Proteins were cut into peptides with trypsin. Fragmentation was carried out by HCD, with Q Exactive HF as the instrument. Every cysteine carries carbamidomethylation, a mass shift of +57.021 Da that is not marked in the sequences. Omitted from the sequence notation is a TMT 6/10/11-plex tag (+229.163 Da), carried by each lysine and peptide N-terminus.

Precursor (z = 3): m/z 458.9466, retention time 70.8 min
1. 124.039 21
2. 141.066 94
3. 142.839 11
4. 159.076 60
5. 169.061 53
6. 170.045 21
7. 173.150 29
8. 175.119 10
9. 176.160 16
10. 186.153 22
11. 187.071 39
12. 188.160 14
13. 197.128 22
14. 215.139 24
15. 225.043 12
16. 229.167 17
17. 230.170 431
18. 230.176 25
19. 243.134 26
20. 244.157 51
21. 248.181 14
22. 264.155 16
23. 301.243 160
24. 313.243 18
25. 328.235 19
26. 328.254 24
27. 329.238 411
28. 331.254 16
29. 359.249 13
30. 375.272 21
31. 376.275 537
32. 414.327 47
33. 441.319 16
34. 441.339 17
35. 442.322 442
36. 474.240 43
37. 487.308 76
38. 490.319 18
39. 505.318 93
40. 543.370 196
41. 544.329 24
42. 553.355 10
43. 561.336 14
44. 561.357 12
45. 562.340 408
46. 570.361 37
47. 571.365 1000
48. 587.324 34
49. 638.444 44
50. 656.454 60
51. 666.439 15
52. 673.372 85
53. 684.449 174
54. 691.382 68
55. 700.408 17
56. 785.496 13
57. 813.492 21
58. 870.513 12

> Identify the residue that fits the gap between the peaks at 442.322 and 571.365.
The residue mass of glutamate (E) is 129.043, which matches the gap of 129.043.

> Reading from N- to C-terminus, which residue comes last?
Residue: lysine (K).

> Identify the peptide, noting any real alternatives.
VLELEGEK 0.99

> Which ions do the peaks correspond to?
- internal-EG-CO, 159.076
- internal-EG-H2O, 169.061
- internal-EG, 187.071
- internal-LE-CO, 215.139
- tag ion, 230.170
- internal-LE, 243.134
- y2-H2O^2, 244.157
- a1, 301.243
- b1, 329.238
- y1-NH3, 359.249
- y1, 376.275
- a2, 414.327
- b2, 442.322
- y2-H2O, 487.308
- y2, 505.318
- a3, 543.370
- y3-H2O, 544.329
- b3-H2O, 553.355
- y3, 562.340
- b3, 571.365
- a4, 656.454
- b4-H2O, 666.439
- y4-H2O, 673.372
- b4, 684.449
- y4, 691.382
- a5, 785.496
- b5, 813.492
- b6, 870.513

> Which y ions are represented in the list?
y1, y2, y3 and y4.

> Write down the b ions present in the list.
b1, b2, b3, b4, b5 and b6.